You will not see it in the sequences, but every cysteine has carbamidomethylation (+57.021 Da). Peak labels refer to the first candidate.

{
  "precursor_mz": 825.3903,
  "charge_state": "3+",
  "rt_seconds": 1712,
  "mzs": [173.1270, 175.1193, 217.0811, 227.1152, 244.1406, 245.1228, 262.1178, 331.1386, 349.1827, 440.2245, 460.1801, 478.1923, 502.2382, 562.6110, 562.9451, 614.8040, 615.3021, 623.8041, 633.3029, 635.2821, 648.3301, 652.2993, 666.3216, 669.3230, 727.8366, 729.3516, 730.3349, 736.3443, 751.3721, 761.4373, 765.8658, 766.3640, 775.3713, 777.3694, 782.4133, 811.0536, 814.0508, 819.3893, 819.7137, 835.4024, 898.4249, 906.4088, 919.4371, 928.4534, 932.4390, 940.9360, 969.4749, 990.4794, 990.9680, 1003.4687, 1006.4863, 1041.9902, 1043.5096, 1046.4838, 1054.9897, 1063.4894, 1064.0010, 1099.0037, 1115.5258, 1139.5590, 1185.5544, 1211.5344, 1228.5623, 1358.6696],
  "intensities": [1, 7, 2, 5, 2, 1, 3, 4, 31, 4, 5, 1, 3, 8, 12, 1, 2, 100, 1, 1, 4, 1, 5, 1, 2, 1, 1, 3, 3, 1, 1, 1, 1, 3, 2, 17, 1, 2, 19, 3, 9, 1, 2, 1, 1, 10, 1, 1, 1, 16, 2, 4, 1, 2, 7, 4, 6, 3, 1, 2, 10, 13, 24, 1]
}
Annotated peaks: 175.1193 = y1; 217.0811 = internal SE; 244.1406 = y2-H2O; 245.1228 = y2-NH3; 262.1178 = b2; 331.1386 = b3-H2O; 349.1827 = y3; 440.2245 = internal PDRA; 460.1801 = b4-H2O; 478.1923 = b4; 502.2382 = y9++; 614.8040 = y11-H2O++; 615.3021 = y11-H2O++ M+1; 623.8041 = y11++; 648.3301 = y6; 652.2993 = internal PDRAPD; 727.8366 = b13-NH3++; 736.3443 = b13++; 777.3694 = y7; 819.3893 = precursor-H2O+++; 819.7137 = precursor-NH3+++; 906.4088 = y8; 990.4794 = y18-NH3++; 1003.4687 = y9; 1054.9897 = b19-NH3++; 1063.4894 = b19++; 1211.5344 = b11-NH3; 1228.5623 = b11
Ranked matches: {"[Carbamyl]-AFSEVPDRAPDSRPEEALDSSR": 0.90}
Molecular formula: C102H160N32O40
Monoisotopic mass: 2473.1470 Da
Precursor mass error: +0.9 ppm
Intensity explained: 68%
Protein: Transmembrane protein 119 (TMEM119, Q4V9L6)
Location: 149-170
Neutral mass: 2473.149 Da
Order taken from the database: A1-F2, S3-E4, V5-D11, S12-R13, A17-D19

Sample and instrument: Organism: Homo sapiens. Recorded for this sample: material: lung tissue; clinical group: lung squamous cell carcinoma tumor; method: label-free LC-MS/MS, Q Exactive, basic reversed-phase fractionation; fraction: bRPLC fraction 04. Proteolytic enzyme: trypsin. Fragmentation = HCD.